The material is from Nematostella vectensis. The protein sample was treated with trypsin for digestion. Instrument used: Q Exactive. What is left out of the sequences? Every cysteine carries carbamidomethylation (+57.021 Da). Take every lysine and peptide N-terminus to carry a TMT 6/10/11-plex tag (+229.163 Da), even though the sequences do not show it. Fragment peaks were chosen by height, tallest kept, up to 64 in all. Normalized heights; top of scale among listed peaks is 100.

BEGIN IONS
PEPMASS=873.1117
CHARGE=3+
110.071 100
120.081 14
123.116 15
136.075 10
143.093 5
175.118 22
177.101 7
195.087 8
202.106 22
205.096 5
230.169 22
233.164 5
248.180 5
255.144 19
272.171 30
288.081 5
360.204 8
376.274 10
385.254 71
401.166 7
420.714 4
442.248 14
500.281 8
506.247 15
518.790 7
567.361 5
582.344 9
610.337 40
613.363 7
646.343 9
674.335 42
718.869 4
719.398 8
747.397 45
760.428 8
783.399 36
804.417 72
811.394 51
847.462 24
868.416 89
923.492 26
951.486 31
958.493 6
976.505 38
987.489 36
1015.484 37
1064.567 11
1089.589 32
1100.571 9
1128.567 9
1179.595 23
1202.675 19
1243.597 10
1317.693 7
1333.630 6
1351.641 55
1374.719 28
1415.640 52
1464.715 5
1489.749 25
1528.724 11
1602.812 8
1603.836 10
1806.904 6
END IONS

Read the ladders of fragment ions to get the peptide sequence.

Neutral precursor mass: 2616.313 Da, from m/z 873.1117 at charge 3+.

We read the y series from the C-terminus, starting from water plus a proton (19.018):
y1 175.118: +156.100 = R
y2 272.171: +97.053 = P
y3 385.254: +113.083 = L/I
y4 500.281: +115.027 = D
y5 613.363: +113.082 = L/I
y6 760.428: +147.065 = F
y7 847.462: +87.034 = S
y8 976.505: +129.043 = E
y9 1089.589: +113.084 = L/I
y10 1202.675: +113.086 = L/I
y11 1317.693: +115.018 = D
y12 1374.719: +57.026 = G
y13 1489.749: +115.030 = D
y 1806.904: +317.155 = an open gap
What is left from the last y ion to MH+: 810.42 = an open gap

We read the b series from the N-terminus, starting from a proton (1.007):
b2 506.247: +505.240 = a gap (could be E + M(+15.99), after taking off the terminal +229.16, in either order)
b4 674.335: +168.088 = a gap (could be A + P, in either order)
b5 811.394: +137.059 = H
b6 868.416: +57.022 = G
b7 1015.484: +147.068 = F
b8 1128.567: +113.083 = L/I
b9 1243.597: +115.030 = D
b11 1415.640: +172.043 = a gap (could be D + G, in either order)
b12 1528.724: +113.084 = L/I

These steps get as far as <gap 505.240><gap 168.088>HGFLDGDLLESFLDLPR, leaving the gaps open. L stands for leucine or isoleucine, which have the same mass.

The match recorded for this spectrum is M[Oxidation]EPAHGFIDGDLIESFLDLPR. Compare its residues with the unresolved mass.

- [TMT6plex]-M[Oxidation]E: calculated 505.241, observed 505.240
- PA: calculated 168.090, observed 168.088
Peptide mass: 2616.310 Da (calculated).

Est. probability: 99%
Fragment matches: 110.071 [H immonium], 120.081 [F immonium], 175.118 [y1], 177.101 [int(GF-CO)], 195.087 [int(HG)], 205.096 [int(GF)], 230.169 [tag ion], 255.144 [y2-NH3], 272.171 [y2], 288.081 [int(DGD)], 385.254 [y3], 401.166 [int(IDGD)], 442.248 [b2-CH4SO], 500.281 [y4], 506.247 [b2], 610.337 [b4-CH4SO], 613.363 [y5], 646.343 [a4], 674.335 [b4], 747.397 [b5-CH4SO], 760.428 [y6], 783.399 [a5], 804.417 [b6-CH4SO], 811.394 [b5], 847.462 [y7], 868.416 [b6], 951.486 [b7-CH4SO], 958.493 [y8-H2O], 976.505 [y8], 987.489 [a7], 1015.484 [b7], 1064.567 [b8-CH4SO], 1089.589 [y9], 1100.571 [a8], 1128.567 [b8], 1179.595 [b9-CH4SO], 1202.675 [y10], 1243.597 [b9], 1317.693 [y11], 1351.641 [b11-CH4SO], 1374.719 [y12], 1415.640 [b11], 1489.749 [y13], 1528.724 [b12], 1806.904 [y16]